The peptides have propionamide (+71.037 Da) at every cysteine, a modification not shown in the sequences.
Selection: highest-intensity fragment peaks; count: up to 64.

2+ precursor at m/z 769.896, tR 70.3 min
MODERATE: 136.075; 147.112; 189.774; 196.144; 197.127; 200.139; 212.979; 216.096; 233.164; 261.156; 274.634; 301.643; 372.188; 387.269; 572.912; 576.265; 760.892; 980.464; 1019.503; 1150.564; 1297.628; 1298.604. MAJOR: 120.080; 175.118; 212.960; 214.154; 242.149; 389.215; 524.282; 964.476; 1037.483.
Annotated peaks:
147.112,y1
261.156,y3
576.265,y6
980.464,y10
1037.483,y11
1150.564,y12
1297.628,y13
242.149,b2
389.215,b3
372.188,b3-NH3
214.154,a2
760.892,precursor-H2O++
216.096,internal GGT
120.080,imm(F)
Assignment: QLFIGGTFVDAEGGK, probability 99%
PTMs: none
Chemical formula: C70H107N17O22
Monoisotopic mass: 1537.7777 Da
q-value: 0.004
Protein: 10-formyltetrahydrofolate dehydrogenase (ALDH1L1, E1BMG9)
Residues: 423-437
Species: Bos taurus

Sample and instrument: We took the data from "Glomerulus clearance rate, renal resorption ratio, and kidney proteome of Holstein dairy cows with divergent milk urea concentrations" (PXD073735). Taxonomy: Bos taurus. Conditions of this sample: strain: German Holstein; material: kidney cortex and medulla; medium: total mixed ration, 15% crude protein. The digest was prepared with trypsin. Data were collected on Q Exactive HF.